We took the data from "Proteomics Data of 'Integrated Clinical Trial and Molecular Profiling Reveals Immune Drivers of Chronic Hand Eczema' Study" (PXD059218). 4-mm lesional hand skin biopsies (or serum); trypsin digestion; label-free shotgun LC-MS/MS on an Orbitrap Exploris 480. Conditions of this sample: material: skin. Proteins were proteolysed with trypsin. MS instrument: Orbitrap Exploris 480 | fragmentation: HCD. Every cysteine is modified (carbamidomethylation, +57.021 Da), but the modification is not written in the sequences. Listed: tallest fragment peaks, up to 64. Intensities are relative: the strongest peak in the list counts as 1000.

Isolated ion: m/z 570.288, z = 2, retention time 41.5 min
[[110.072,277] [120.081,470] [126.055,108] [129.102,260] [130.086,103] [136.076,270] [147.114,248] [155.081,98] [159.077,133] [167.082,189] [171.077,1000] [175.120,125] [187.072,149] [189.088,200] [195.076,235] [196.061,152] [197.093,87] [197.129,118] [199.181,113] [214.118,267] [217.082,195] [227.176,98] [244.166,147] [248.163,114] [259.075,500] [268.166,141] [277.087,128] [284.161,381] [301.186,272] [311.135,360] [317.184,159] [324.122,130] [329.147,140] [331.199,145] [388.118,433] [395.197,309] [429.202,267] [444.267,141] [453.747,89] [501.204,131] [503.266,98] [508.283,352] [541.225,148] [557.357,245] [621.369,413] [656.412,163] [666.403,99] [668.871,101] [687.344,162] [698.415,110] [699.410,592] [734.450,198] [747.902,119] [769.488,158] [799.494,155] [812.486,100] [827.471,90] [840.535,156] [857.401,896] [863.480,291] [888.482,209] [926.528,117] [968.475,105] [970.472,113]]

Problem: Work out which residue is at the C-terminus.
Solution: Lysine, written K.

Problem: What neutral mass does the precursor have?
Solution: M = (m/z − 1.00728) × 2 = 1138.561 Da.

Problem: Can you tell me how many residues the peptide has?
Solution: Length: 9 residues.

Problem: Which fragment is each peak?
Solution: y1 +K 147.114, y2 +T 248.163, y3 +M(+15.99) 395.197, y4 +I 508.283, y5 +L 621.369, y6 +L 734.450, b2 +EM(+15.99) 277.087, y1-H2O 129.102, y1-NH3 130.086, y3-CH4SO 331.199, y7-CH4SO 799.494, b2-H2O 259.075, b3-H2O 388.118, b4-H2O 501.204

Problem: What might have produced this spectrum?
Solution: EM(+15.99)ELLIM(+15.99)TK (prob. 99%)

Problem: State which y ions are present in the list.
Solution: y1, y2, y3, y4, y5 and y6.

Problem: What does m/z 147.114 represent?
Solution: The annotation at m/z 147.114 is y1, which stands for the last residue (K), charge 1+.

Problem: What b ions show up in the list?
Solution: b2.

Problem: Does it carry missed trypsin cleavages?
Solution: It has none.